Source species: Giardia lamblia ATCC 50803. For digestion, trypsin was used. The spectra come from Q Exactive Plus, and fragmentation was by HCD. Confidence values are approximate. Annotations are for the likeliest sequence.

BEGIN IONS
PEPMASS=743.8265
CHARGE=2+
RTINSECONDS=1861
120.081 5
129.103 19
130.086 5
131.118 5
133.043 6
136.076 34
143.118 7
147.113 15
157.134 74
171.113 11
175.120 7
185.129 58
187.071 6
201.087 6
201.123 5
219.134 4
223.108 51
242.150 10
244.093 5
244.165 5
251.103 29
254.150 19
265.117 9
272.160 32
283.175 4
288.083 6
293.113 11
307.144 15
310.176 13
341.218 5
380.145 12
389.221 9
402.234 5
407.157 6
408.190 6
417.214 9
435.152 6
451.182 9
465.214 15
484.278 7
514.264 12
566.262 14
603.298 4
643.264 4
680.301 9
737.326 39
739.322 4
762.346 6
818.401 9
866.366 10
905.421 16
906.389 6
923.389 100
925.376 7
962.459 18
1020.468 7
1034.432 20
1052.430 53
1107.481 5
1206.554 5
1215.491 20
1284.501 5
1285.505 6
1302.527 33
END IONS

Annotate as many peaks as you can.
y1-H2O at 129.103 | y1-NH3 at 130.086 | Imm-C(cam) at 133.043 | Imm-Y at 136.076 | y1 at 147.113 | a2 at 157.134 | b2 at 185.129 | internal EG at 187.071 | internal LS at 201.123 | internal SY-CO at 223.108 | internal GEG at 244.093 | a3 at 244.165 | internal SY at 251.103 | b3-H2O at 254.150 | internal YE-CO at 265.117 | b3 at 272.160 | internal YE at 293.113 | y2 at 307.144 | internal SYE at 380.145 | y3 at 408.190 | b4-H2O at 417.214 | y4 at 465.214 | y5 at 566.262 | y6 at 680.301 | y7 at 737.326 | y8 at 866.366 | y9 at 923.389 | y10 at 1052.430 | y11 at 1215.491 | y12-NH3 at 1285.505 | y12 at 1302.527

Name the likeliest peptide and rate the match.
ALSYEGEGNTGTC[Carbamidomethyl]K [confident]

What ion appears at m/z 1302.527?
Peak m/z 1302.527 -> y12: the last 12 residues (SYEGEGNTGTCK), charge 1+.